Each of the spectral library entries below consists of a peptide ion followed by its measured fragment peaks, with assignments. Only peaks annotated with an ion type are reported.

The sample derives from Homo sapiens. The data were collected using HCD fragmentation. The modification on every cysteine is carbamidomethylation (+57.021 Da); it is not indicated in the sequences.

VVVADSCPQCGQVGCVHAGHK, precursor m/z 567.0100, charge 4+
(110.072, 6969) <Imm-H>
(129.102, 9999) <y1-H2O>
(130.086, 2246) <y1-NH3>
(133.043, 3891) <Imm-C(cam)>
(147.113, 3152) <y1>
(171.149, 8050) <a2>
(199.144, 5517) <b2>
(266.161, 1516) <y2-H2O>
(284.173, 2183) <y2>
(298.214, 1119) <b3>
(346.120, 1503) <QCG internal>
(395.208, 794) <y4-NH3>
(412.232, 1408) <y4>
(433.208, 862) <y8^2>
(512.243, 928) <y14^3>
(549.293, 1376) <y5>
(575.285, 1457) <y11^2>
(767.853, 3256) <y14^2>
(865.408, 3242) <y8>
(964.487, 1207) <y9>
How sure: 90%